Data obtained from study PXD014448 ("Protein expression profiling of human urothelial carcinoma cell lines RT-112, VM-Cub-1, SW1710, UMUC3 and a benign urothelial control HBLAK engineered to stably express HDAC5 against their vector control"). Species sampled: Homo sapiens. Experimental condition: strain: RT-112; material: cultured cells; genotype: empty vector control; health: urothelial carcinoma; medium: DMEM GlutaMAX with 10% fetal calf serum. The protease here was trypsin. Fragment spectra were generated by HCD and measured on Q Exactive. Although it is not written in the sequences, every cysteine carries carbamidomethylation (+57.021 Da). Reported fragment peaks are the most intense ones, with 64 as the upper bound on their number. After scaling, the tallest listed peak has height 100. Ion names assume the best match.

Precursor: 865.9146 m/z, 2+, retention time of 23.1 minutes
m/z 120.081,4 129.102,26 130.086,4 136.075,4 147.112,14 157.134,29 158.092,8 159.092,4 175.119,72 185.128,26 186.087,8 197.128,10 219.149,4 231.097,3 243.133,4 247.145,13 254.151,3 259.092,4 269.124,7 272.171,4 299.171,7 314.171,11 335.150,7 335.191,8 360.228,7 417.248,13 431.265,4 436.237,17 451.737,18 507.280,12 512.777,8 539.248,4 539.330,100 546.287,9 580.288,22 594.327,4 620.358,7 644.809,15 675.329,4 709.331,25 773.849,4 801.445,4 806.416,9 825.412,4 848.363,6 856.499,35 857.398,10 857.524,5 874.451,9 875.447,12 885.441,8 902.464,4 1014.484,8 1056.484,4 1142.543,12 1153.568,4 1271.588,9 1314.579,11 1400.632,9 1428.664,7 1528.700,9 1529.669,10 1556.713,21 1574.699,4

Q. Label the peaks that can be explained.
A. 175.119: y1 +R; 417.248: y3 +LE; 546.287: y4 +E; 675.329: y5 +E; 902.464: y7 +AR; 451.737: y7^2; 580.288: y9^2 +QE; 644.809: y10^2 +E; 709.331: y11^2 +E; 773.849: y12^2 +E; 185.128: b2 +AL; 314.171: b3 +E; 1056.484: b9; 1314.579: b11 +EE; 1556.713: b13 +LE; 158.092: y1-NH3; 885.441: y7-NH3; 1014.484: y8-NH3; 1142.543: y9-NH3; 1271.588: y10-NH3; 1400.632: y11-NH3; 1529.669: y12-NH3; 157.134: a2; 1528.700: a13; 857.398: parent-NH3^2; 231.097: internal EE-CO; 243.133: internal LE; 259.092: internal EE

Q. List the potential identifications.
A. ALEEEQEAREELER
Posterior probability: 99%
Other possibilities: none in contention